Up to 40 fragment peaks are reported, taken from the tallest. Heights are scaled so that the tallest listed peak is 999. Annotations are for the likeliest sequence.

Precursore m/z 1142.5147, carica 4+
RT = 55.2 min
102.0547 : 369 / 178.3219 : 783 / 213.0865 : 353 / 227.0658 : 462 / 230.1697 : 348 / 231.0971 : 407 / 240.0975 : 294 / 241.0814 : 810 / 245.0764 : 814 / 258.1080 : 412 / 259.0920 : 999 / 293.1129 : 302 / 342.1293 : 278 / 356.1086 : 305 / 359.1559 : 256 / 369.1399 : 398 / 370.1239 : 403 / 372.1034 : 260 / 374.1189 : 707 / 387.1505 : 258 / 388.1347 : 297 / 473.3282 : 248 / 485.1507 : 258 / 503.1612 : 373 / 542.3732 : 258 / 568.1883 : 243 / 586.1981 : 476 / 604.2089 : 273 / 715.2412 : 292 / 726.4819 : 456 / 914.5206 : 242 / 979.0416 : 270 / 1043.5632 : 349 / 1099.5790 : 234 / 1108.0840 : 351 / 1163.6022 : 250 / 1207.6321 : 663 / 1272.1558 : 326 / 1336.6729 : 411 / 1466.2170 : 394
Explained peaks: 245.0764: b2, 374.1189: b3, 586.1981: b5-H2O, 227.0658: b2-H2O, 726.4819: y4, 370.1239: internal EEE-H2O, 369.1399: internal EEQ-H2O, 503.1612: b4, 102.0547: a1, 230.1697: whole tag, 356.1086: b3-H2O, 388.1347: internal EEE, 715.2412: b6-H2O, 604.2089: b5, 387.1505: internal EEQ, 485.1507: b4-H2O, 542.3732: y5^2+, 359.1559: internal TEQ, 473.3282: y2
Peptide matches:
- (ac)-SDEETEQVEEQYEEEEEAQEEEEVQEEEK(tmt)PRPK(tmt) | uncertain, 60%

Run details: The sample was obtained from Mus musculus. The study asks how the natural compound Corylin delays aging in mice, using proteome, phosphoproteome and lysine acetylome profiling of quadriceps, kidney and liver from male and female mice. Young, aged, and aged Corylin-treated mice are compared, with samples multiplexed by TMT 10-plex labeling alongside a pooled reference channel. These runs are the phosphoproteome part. Conditions of this sample: strain: C57BL/6J; material: quadriceps muscle; extract: TiO2 phosphopeptide enrichment (acetyl-lysine flow-through); sex: female; mixed groups: young, aged, aged + Corylin, pooled reference. The protease here was trypsin. These spectra were measured on Orbitrap Fusion Lumos.